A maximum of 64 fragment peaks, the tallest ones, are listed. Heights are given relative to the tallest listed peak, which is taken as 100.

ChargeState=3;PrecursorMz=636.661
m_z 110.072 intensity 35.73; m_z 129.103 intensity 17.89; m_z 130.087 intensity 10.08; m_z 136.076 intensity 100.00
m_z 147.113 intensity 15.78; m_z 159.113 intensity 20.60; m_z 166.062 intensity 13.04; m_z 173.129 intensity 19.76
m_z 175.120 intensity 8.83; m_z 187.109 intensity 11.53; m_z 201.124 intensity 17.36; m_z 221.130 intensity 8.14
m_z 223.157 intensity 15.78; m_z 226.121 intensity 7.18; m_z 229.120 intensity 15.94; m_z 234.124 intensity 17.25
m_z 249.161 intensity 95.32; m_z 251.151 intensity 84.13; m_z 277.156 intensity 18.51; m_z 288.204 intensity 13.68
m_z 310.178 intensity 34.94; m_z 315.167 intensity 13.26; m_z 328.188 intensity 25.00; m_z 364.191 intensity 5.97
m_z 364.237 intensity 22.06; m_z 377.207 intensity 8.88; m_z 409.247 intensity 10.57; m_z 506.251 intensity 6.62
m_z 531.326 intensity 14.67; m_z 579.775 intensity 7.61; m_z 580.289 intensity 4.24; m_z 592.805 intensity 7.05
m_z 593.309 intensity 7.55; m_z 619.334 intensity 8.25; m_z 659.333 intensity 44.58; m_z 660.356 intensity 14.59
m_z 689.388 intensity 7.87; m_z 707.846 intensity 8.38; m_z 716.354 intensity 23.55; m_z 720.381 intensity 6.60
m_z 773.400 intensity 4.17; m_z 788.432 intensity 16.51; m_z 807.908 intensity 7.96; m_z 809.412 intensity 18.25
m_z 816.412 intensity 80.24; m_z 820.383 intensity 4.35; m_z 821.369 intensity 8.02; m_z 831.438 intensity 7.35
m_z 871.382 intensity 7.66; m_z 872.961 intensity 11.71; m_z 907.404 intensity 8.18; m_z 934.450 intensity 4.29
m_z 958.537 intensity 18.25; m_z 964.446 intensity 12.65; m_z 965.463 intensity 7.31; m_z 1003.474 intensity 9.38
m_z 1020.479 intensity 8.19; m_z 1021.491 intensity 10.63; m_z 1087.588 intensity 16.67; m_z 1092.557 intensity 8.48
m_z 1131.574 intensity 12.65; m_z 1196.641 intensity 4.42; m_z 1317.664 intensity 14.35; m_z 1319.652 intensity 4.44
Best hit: YLSINPQKDETLETEK (confidence 99%)
Modifications: none
From protein: Alpha-centractin (ACTR1A, P61163)
Protein positions: 223-238
Fragment ions: [(136.08, "imm(Y)"), (249.16, "a2"), (816.41, "b7"), (659.33, "y11^2"), (716.35, "y12^2"), (173.13, "int(LS-CO)"), (277.16, "b2"), (129.10, "y1-H2O"), (201.12, "int(LS)"), (788.43, "a7"), (147.11, "y1"), (1317.66, "y11"), (315.17, "int(SIN)"), (964.45, "y8"), (872.96, "y15^2"), (130.09, "y1-NH3"), (377.21, "y3"), (1092.56, "y9"), (707.85, "y12-NH3^2"), (619.33, "y5"), (807.91, "b14-H2O^2"), (226.12, "int(PQ)"), (506.25, "y4"), (720.38, "y6"), (364.19, "b3")]

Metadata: Species: Homo sapiens. Tandem mass spectra were obtained by HCD.